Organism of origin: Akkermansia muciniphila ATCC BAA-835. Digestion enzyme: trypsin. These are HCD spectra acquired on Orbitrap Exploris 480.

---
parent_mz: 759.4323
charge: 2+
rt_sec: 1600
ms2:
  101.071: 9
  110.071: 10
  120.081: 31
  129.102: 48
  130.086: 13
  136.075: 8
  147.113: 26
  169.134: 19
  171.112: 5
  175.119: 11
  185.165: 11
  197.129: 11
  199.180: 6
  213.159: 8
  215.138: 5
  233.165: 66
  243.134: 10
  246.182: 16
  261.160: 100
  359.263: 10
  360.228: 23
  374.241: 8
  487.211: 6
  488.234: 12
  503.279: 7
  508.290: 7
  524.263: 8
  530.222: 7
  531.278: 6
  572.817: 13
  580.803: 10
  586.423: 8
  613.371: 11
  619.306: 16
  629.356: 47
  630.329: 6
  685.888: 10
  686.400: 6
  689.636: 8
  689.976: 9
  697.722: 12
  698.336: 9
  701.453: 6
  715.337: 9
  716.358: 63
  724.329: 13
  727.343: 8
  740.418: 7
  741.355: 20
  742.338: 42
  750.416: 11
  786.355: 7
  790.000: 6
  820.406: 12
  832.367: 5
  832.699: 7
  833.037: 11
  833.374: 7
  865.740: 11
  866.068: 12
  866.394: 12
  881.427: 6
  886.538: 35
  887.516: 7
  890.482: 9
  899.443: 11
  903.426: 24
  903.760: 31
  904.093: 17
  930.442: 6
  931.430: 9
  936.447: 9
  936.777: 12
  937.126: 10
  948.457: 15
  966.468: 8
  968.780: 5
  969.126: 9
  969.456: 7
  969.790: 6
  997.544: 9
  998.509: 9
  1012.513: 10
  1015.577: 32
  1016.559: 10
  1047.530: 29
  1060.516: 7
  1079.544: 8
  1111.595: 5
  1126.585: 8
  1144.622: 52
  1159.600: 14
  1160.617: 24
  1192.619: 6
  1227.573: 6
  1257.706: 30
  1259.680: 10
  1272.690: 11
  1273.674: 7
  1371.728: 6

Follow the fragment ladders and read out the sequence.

The precursor, m/z 759.4323 with charge state 2+, has neutral mass 1516.850 Da.

Beginning at water plus a proton (19.018), read the y ions from the C-terminus:
y1 147.113: +128.095 = K
y2 246.182: +99.069 = V
y3 359.263: +113.081 = L/I
y5 586.423: +227.160 = a mass that would fit K + V
y6 701.453: +115.030 = D
y8 886.538: +185.085 = a mass that would fit A + N, or G + Q
y9 1015.577: +129.039 = E
y10 1144.622: +129.045 = E
y11 1257.706: +113.084 = L/I
Delta (MH+ - last y): 260.15 = a mass that would fit F + L/I

b series (read from the N-terminus; start 1.007, a proton):
b2 261.160: +260.153 = a mass that would fit F + L/I
b3 374.241: +113.081 = L/I
b4 503.279: +129.038 = E
b? 1060.516: +557.237 = an unassigned stretch
b? 1159.600: +99.084 = V
b? 1272.690: +113.090 = L/I
Step from the final b ion to the whole peptide (MH+ - H2O): 227.16 = a mass that would fit A + R, or K + V

Across the two ladders, b 1060.516 to the complement of y 586.423: 128.07 = K

These steps get as far as (260.153 Da)LEE(185.085 Da)DKVLVK, leaving the gaps open. Leu and Ile weigh the same, so both are written L.

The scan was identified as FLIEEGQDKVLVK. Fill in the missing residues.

- FL: calculated 260.152, observed 260.153
- GQ: calculated 185.080, observed 185.085
Calculated mass 1516.850 Da; observed 1516.850 Da.

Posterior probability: 0.99
What each peak is: 261.160 [b2], 233.165 [a2], 1144.622 [y10], 129.102 [y1-18], 629.356 [y11^2], 886.538 [y8], 1015.577 [y9], 120.081 [imm F], 1257.706 [y11], 147.113 [y1], 246.182 [y2], 1159.600 [b10], 572.817 [y10^2], 130.086 [y1-17], 750.416 [p-18^2], 1272.690 [b11], 359.263 [y3], 685.888 [y12^2], 101.071 [imm Q], 586.423 [y5], 374.241 [b3], 508.290 [y9^2], 1060.516 [b9], 503.279 [b4], 701.453 [y6], 1371.728 [b12]
Another precursor seems to contribute: IFVIVQDDKDLSK/2 at m/z 760.43, with 360.228 [b3], 820.406 [y7], 948.457 [y8], 1047.530 [y9], 1160.617 [y10], 1259.680 [y11]